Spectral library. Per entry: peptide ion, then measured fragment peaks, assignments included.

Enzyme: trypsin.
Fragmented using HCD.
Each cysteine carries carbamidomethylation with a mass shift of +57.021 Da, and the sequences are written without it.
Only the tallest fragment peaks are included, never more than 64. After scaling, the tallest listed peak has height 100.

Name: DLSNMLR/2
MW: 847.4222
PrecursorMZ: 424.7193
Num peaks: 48
60.045 3 immonium S
68.925 3
70.066 5
72.082 5
74.061 2
84.045 1
84.082 1
86.097 42 immonium L/I
87.056 1 immonium N
88.040 10 a1
104.053 2 immonium M
110.072 2
112.087 1 immonium R-NH3
116.071 2
120.081 11
129.103 1
136.076 2
138.092 2
141.102 5
147.112 1
156.077 1
156.102 4
157.134 1
158.092 2 y1-NH3
175.119 15 y1
183.113 6
184.097 3
201.124 100 a2
201.138 2
202.082 6 int(SN)
211.108 1 b2-H2O
229.118 10 b2
245.131 1 int(ML)
271.176 4 y2-NH3
288.203 5 y2
316.096 1
333.123 4 int(SNM)
333.189 1
402.218 2 y3-NH3
419.243 8 y3
516.262 2 y4-NH3
533.286 9 y4
602.310 1 y5-H2O
603.293 3 y5-NH3
620.319 52 y5
630.302 1
631.289 1
743.387 2
How sure: confident